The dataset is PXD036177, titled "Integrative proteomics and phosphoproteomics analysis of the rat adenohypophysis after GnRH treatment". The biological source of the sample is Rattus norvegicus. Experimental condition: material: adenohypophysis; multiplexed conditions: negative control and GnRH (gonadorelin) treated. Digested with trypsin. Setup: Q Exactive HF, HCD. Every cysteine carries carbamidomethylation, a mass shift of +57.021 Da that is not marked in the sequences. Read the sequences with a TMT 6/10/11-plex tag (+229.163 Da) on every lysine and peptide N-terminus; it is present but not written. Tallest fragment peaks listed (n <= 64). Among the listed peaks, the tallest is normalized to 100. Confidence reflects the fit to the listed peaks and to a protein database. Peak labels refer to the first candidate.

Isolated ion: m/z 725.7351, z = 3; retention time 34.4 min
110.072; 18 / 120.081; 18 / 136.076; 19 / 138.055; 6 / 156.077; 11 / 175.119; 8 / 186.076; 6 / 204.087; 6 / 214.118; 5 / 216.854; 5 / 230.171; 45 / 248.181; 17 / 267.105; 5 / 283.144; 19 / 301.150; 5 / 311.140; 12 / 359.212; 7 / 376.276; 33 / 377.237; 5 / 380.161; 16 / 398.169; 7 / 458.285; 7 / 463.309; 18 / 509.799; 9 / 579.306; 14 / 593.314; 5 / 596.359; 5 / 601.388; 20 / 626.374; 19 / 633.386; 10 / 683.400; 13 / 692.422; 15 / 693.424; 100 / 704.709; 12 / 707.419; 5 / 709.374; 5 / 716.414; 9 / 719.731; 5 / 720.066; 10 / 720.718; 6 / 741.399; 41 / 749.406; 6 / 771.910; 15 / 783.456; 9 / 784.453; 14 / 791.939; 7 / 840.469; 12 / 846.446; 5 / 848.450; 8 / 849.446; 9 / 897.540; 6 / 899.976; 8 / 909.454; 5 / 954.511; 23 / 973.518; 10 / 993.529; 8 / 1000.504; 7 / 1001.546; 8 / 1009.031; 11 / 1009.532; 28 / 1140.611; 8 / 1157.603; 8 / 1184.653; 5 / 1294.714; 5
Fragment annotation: {"y1 +K": 376.28, "y3 +QE": 633.39, "y8": 1157.60, "y8^2": 579.31, "y12^2": 791.94, "y14^2 +SE": 899.98, "b1 +F": 377.24, "b3 +SE": 593.31, "b5 +GV": 749.41, "b7^2 +LR": 509.80, "b12^2": 771.91, "parent-H2O^3": 719.73, "parent-NH3^3": 720.07, "imm(F)": 120.08, "cleaved tag": 230.17}
Candidates:
1) FSEGVLRPPSQDQEK (0.90)
Chemical formula: C90[13C]8H157N23[15N]2O30
Precursor error: +4.5 ppm
Matched intensity: 24%
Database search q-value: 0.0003
Taxon: Rattus norvegicus